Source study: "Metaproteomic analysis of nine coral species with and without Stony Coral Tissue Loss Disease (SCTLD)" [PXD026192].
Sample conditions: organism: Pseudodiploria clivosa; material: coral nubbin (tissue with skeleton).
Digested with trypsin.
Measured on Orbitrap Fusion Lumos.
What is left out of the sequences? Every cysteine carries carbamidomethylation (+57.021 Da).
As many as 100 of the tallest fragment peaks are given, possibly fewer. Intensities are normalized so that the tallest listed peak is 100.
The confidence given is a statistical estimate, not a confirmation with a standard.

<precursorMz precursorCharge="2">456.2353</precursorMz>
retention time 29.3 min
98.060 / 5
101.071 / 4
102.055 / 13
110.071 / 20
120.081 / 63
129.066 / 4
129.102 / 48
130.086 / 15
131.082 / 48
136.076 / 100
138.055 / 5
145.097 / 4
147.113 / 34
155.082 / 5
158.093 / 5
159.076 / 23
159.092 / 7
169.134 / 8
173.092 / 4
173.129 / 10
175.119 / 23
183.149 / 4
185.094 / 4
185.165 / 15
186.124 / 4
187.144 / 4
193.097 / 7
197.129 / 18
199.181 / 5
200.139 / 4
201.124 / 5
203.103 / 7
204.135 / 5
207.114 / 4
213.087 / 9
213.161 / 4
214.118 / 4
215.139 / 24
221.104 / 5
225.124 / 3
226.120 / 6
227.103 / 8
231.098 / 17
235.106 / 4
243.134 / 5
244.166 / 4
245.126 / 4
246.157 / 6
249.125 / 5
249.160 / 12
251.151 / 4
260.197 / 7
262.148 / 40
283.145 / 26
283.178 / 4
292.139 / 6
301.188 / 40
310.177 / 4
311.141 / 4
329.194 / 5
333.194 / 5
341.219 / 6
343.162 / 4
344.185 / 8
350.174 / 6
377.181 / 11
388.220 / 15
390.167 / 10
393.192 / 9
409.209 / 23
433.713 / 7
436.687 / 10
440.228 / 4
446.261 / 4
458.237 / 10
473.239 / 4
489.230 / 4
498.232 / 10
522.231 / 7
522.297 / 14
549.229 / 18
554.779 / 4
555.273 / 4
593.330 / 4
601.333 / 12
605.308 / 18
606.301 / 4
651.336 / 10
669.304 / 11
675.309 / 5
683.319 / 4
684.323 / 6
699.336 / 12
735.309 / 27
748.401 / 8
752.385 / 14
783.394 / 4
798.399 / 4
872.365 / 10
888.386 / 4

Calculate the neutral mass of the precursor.
In daltons, 910.456, from (m/z − 1.00728) × 2.

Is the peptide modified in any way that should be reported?
Modifications to report: none.

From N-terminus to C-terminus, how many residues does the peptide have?
8 residues long.

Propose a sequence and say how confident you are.
YFNVSPGK (prob. 98%)

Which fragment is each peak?
m/z 120.081: F immonium
m/z 129.102: y1-H2O
m/z 130.086: y1-NH3
m/z 136.076: Y immonium
m/z 147.113: y1
m/z 186.124: y2-H2O
m/z 204.135: y2
m/z 283.145: a2
m/z 283.178: y3-H2O
m/z 301.188: y3
m/z 311.141: b2
m/z 388.220: y4
m/z 601.333: y6
m/z 748.401: y7

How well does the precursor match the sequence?
The computed m/z is 456.2347; the error is therefore +1.3 ppm.

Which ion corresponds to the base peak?
It is Y immonium at m/z 136.076: the immonium ion of tyrosine.

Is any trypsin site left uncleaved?
Missed cleavages: none.